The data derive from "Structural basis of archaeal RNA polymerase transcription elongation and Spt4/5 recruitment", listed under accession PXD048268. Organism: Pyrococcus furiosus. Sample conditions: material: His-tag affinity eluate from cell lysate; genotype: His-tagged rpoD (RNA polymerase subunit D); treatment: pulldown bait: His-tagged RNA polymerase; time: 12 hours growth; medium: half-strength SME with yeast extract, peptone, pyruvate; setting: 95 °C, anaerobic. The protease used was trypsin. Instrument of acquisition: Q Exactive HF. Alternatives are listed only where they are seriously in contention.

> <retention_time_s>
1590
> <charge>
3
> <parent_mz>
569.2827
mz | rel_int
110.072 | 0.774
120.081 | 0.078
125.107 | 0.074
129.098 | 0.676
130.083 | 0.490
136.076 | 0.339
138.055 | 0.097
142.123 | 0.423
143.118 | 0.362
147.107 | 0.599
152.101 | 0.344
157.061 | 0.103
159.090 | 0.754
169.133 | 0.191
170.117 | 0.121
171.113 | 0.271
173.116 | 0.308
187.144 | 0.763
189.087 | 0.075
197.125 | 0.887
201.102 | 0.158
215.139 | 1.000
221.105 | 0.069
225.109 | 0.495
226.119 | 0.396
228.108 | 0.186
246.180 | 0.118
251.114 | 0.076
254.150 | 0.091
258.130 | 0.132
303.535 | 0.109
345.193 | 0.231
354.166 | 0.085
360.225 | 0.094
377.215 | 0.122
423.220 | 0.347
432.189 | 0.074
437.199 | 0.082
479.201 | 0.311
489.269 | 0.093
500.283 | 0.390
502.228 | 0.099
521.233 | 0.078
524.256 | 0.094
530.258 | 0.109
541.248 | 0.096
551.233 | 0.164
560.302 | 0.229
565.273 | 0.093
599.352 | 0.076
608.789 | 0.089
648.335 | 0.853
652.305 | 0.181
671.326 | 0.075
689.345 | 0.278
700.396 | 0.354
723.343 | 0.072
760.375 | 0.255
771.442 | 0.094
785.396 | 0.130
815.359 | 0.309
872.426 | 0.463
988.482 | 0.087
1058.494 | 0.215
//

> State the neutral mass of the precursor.
A neutral mass of 1704.826 Da follows from (m/z − 1.00728) × 3.

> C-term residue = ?
The residue is lysine (K).

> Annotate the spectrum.
- 246.180: y2
- 360.225: y3
- 489.269: y4
- 560.302: y5
- 689.345: y6
- 760.375: y7
- 988.482: y9
- 671.326: y6-18
- 723.343: y13-18(2+)
- 354.166: b3-18
- 815.359: b7-18
- 215.139: a2

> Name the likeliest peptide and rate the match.
ELEAM(+15.99)KDLAEAENVK, probability 99%